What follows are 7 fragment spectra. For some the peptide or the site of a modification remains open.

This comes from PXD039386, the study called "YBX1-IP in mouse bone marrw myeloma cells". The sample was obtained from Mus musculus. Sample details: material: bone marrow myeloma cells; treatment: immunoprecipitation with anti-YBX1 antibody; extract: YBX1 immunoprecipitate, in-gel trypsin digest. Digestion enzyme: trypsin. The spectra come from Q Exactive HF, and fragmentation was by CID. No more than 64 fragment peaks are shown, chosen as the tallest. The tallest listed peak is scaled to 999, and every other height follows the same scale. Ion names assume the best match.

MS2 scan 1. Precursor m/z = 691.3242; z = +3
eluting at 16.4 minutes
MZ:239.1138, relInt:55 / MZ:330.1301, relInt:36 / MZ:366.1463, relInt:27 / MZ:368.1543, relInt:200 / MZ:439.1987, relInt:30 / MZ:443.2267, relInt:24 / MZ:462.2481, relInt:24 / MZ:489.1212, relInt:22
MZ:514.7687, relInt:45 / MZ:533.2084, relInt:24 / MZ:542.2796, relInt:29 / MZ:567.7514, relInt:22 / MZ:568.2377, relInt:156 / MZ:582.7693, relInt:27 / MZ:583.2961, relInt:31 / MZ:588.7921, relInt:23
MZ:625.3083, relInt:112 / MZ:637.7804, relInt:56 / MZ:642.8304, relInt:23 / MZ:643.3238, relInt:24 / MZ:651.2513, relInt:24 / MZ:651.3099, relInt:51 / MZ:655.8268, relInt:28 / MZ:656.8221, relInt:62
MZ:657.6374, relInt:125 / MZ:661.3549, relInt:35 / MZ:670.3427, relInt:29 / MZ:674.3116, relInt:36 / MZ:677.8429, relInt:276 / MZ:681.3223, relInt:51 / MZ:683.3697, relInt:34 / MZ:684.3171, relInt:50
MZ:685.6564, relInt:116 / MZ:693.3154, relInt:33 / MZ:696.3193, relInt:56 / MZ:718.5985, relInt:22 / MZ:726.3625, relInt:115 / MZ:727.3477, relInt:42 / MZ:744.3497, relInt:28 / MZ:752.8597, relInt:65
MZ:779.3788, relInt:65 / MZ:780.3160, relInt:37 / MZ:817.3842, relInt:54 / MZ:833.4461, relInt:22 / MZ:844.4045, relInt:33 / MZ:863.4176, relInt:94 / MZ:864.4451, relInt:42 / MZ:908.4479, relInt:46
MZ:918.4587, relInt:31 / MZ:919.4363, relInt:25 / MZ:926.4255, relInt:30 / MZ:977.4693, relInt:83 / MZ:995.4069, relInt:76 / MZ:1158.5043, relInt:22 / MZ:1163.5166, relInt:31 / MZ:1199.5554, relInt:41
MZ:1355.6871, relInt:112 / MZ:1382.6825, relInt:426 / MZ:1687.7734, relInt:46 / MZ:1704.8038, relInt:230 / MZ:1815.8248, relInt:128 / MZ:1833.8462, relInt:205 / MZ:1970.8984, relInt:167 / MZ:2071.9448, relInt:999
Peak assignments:
239.1138: b2
330.1301: internal-EAE
368.1543: b3
439.1987: b4
462.2481: y3
568.2377: b5
625.3083: y4
637.7804: y10-H2O 2+
657.6374: y16 3+
681.3223: b6
685.6564: parent-NH3 3+
696.3193: y11 2+
726.3625: y5
744.3497: y12-NH3 2+
752.8597: y12 2+
817.3842: y13 2+
844.4045: y14-NH3 2+
863.4176: y6
977.4693: y7
1163.5166: y9
1687.7734: y14-NH3
1704.8038: y14
1815.8248: y15-H2O
1833.8462: y15
1970.8984: y16
2071.9448: parent
Leading candidate: THEAEIVEGENHTYC[Carbamidomethyl]IR[Methyl], 90%
Intensity explained: 62% | Bond coverage: 12 of 16

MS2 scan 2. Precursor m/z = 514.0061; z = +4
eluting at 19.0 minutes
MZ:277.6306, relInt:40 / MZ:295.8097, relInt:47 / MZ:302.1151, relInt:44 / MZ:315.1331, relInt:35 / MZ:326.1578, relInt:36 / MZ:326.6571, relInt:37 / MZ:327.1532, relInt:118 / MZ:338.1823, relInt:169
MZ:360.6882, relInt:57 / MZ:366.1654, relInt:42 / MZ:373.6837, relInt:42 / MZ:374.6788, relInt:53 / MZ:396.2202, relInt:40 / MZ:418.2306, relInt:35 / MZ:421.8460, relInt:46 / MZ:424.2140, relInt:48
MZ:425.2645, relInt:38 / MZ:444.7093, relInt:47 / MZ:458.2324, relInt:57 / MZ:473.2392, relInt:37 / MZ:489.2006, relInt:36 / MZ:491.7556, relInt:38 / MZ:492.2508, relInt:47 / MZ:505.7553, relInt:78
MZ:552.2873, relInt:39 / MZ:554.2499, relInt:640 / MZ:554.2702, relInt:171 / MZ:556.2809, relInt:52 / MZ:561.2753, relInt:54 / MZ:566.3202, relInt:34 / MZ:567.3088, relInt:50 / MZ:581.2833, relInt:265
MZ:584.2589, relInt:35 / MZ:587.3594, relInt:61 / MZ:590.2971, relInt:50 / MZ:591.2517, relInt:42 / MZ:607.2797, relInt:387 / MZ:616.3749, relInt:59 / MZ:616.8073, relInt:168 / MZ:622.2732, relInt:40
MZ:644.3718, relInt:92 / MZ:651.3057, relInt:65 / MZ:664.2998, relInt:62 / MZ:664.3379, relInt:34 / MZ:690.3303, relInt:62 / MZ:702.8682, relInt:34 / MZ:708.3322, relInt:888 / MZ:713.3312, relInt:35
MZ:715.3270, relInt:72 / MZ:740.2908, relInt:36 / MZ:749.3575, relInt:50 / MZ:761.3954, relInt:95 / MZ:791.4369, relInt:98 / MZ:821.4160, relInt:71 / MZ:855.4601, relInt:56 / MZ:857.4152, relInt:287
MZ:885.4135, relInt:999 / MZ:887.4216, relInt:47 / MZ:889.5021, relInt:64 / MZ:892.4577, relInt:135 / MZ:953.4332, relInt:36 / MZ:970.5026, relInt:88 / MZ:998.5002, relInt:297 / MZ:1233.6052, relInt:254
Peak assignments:
277.6306: b4 2+
295.8097: b7 3+
326.1578: b5 2+
338.1823: y2
366.1654: b6-NH3 2+
374.6788: b6 2+
492.2508: y4
554.2499: b4
581.2833: b9 2+
607.2797: y5
616.8073: b10 2+
651.3057: b5
664.3379: b11-H2O 2+
690.3303: y6-H2O
708.3322: y6
821.4160: y7
857.4152: a7
885.4135: b7
892.4577: y8
970.5026: a8
998.5002: b8
Leading candidate: RHEMPPHIYAITDT[Dehydrated]AYR, 80% / RHEMPPHIYAITD[Dehydrated]TAYR, 10% / something else, 10%

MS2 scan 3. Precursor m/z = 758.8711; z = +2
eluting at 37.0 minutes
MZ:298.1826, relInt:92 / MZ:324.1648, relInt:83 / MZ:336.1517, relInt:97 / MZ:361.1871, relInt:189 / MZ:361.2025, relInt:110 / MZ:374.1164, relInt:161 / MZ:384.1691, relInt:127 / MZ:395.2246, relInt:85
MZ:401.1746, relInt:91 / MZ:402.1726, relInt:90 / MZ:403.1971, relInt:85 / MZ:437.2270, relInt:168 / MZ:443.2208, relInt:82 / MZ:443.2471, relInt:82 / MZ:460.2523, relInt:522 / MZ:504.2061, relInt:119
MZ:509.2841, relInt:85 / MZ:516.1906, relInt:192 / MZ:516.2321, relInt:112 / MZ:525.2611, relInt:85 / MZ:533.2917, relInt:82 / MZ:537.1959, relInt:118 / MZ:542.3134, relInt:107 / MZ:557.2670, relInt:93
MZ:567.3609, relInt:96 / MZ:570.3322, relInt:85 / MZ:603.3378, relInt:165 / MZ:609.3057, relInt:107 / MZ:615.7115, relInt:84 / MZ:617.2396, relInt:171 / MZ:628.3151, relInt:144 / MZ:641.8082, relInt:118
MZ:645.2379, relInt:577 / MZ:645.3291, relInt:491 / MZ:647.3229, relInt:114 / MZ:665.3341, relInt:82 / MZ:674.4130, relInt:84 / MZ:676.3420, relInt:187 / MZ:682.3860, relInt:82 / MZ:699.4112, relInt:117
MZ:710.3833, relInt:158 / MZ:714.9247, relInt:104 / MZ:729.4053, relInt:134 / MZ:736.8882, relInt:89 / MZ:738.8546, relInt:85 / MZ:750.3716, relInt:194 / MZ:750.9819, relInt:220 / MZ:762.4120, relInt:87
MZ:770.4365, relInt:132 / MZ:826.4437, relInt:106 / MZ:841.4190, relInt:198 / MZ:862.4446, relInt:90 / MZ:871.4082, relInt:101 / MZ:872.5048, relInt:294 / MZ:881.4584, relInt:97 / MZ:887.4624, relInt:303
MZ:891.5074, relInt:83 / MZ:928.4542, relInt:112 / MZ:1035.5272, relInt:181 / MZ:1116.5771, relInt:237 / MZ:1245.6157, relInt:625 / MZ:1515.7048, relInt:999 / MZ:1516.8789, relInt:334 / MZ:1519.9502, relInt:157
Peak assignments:
361.1871: y3
401.1746: b3
443.2208: y4-NH3
460.2523: y4
516.1906: b4
617.2396: a5
628.3151: y5-H2O
645.2379: b5
871.4082: b7
872.5048: y7
1116.5771: y9
1245.6157: y10
Leading candidate: [Carbamidomethyl]-DVEDEILWVGER, 70% / something else, 30%

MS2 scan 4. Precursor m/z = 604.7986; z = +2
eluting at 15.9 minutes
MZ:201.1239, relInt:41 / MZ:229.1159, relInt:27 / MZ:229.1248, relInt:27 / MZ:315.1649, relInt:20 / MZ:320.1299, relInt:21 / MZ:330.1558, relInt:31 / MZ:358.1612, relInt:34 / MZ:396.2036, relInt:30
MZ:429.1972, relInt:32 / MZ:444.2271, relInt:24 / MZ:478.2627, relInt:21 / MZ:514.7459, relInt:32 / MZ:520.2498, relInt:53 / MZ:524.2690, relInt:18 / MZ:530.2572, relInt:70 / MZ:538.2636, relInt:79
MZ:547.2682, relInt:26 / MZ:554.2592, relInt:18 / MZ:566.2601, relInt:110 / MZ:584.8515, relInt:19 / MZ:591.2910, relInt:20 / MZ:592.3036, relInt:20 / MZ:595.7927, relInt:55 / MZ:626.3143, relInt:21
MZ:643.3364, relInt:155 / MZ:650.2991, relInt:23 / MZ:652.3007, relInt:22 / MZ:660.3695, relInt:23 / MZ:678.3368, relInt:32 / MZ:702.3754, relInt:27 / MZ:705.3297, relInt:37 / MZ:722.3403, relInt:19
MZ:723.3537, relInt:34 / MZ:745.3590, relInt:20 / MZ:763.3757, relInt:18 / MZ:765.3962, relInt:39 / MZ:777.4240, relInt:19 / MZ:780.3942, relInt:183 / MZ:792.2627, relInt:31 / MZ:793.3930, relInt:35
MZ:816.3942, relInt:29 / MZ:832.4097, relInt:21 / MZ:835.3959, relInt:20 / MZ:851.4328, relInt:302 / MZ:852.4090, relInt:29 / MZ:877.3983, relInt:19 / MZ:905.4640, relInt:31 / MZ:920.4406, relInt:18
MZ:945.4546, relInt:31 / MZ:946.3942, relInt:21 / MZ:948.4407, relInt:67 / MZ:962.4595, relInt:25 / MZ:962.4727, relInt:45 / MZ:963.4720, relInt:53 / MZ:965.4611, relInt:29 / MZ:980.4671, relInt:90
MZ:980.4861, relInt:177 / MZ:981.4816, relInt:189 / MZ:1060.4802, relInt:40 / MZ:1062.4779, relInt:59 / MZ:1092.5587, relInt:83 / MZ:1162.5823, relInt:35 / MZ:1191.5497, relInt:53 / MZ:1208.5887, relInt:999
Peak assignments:
201.1239: a2
229.1159: b2
315.1649: y3-NH3
358.1612: b3
429.1972: b4
530.2572: y5
538.2636: a5
566.2601: b5
595.7927: parent-H2O 2+
626.3143: y6-NH3
643.3364: y6
763.3757: y7-NH3
780.3942: y7
851.4328: y8
877.3983: b8
920.4406: a9
948.4407: b9
962.4727: y9-H2O
963.4720: y9-NH3
980.4861: y9
981.4816: y9 isotope
1062.4779: b10
1208.5887: parent
Leading candidate: DLEAHIDT[Dehydrated]ANK, 55% / DLEAHID[Dehydrated]TANK, 35%

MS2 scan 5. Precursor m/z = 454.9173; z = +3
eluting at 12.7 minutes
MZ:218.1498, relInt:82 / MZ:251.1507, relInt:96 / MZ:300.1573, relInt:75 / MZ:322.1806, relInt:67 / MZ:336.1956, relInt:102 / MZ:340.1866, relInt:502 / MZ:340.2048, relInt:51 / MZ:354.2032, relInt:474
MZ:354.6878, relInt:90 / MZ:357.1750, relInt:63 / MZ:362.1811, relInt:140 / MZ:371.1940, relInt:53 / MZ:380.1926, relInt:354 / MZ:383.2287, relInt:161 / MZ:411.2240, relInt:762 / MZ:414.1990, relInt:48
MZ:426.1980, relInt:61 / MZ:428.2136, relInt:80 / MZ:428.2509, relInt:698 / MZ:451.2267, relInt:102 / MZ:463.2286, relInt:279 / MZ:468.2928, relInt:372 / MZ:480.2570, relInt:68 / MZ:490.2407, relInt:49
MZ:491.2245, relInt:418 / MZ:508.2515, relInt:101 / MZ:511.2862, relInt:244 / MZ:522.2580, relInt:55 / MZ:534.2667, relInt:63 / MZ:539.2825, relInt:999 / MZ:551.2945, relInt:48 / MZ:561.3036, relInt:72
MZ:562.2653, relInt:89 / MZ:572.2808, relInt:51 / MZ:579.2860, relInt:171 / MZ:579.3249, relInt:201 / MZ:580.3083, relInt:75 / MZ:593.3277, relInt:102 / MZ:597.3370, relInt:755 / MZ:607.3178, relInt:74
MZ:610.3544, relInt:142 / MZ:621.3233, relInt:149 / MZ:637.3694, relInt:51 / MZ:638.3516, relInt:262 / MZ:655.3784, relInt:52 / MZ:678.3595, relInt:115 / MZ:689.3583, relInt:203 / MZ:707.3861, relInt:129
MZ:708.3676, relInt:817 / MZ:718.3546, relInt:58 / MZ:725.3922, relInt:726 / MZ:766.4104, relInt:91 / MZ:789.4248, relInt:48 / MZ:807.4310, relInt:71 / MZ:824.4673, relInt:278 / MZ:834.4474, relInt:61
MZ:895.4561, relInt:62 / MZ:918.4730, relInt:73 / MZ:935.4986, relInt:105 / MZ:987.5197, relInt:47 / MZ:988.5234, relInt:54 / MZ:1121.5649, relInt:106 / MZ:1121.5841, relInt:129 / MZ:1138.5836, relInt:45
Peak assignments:
218.1498: y2
251.1507: internal-LH
300.1573: internal-LDA
340.1866: b3-NH3
354.6878: y6-NH3 2+
357.1750: internal-VQE
362.1811: internal-ELH-H2O
371.1940: internal-QEL
380.1926: internal-ELH
411.2240: b4-NH3
428.2509: b4
468.2928: y4
508.2515: internal-QELH
511.2862: a5
522.2580: b5-NH3
539.2825: b5
579.3249: y5-H2O
580.3083: y5-NH3
597.3370: y5
610.3544: a6
621.3233: b6-NH3
638.3516: b6
707.3861: y6-H2O
708.3676: y6-NH3
725.3922: y6
766.4104: b7
807.4310: y7-NH3
824.4673: y7
895.4561: b8
918.4730: y8-NH3
935.4986: y8
988.5234: y9-H2O
1121.5649: y10
Leading candidate: KLDAQ[Ammonia-loss]VQELHAK, 70% / something else, 30%

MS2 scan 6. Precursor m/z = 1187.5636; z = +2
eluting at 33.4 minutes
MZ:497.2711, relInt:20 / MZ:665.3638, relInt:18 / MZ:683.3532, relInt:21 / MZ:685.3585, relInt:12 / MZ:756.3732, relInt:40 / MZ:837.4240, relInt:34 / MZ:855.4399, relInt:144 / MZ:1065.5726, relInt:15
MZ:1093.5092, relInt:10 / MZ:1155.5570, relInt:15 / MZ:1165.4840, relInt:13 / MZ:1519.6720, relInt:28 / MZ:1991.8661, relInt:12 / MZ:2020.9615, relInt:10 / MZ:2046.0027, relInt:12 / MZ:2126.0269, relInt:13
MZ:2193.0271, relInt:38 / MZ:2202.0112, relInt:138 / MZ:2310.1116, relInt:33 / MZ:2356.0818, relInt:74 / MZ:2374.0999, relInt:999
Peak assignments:
497.2711: b5
683.3532: internal-PLNC[Carbamidomethyl]VV
756.3732: b7
837.4240: b8-H2O
855.4399: b8
1065.5726: b10
1155.5570: parent-CH4SO 2+
1165.4840: y10
1519.6720: y14
1991.8661: y18
2046.0027: b20
2193.0271: b21
2202.0112: y20
2374.0999: parent
Leading candidate: ATPLNC[Carbamidomethyl]VVPLGSPLNHGC[Carbamidomethyl]GTM[Oxidation]Y, 90%
Intensity explained: 90% | Bond coverage: 9 of 21 | Cleavage: one end was not made by the enzyme

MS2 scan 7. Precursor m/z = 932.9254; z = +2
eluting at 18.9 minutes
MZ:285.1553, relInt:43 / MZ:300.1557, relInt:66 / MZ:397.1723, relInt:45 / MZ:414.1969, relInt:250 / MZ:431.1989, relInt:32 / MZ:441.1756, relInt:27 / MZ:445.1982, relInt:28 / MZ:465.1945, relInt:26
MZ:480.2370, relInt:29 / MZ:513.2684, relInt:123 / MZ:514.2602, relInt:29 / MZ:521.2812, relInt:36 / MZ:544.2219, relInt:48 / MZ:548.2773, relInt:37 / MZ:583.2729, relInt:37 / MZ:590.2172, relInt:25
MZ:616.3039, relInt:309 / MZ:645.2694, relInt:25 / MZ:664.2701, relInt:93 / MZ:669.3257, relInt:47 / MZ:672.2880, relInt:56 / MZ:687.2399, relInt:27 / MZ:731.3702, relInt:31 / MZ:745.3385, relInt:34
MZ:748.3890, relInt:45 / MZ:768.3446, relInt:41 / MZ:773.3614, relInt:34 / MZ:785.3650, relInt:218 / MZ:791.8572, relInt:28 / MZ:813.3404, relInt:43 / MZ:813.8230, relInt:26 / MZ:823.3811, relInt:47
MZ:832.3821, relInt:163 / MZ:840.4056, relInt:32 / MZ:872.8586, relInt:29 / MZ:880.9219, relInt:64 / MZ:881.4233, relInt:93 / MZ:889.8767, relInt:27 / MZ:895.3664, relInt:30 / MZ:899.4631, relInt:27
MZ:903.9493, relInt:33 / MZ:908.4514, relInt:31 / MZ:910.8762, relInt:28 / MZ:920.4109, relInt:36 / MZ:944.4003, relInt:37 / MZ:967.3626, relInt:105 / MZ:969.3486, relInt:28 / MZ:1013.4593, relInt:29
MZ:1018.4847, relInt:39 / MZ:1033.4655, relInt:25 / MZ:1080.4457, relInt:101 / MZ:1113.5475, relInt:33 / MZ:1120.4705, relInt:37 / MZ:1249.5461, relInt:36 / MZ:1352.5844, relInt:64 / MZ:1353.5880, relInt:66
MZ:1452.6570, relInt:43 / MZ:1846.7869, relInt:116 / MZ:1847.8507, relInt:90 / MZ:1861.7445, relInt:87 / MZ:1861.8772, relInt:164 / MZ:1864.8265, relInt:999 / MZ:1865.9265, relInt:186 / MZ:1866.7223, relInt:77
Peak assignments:
285.1553: b2
397.1723: b3-NH3
414.1969: b3
445.1982: y4-NH3
513.2684: b4
583.2729: b5-NH3
616.3039: y6
669.3257: b6-H2O
745.3385: y7
832.3821: y8
1018.4847: y10
1033.4655: b9
1249.5461: b11
1352.5844: y13
1353.5880: y13 isotope
Leading candidate: [Carbamidomethyl]-NLEVSSC[Carbamidomethyl]VSSEGPSEAR, 40% / something else, 60%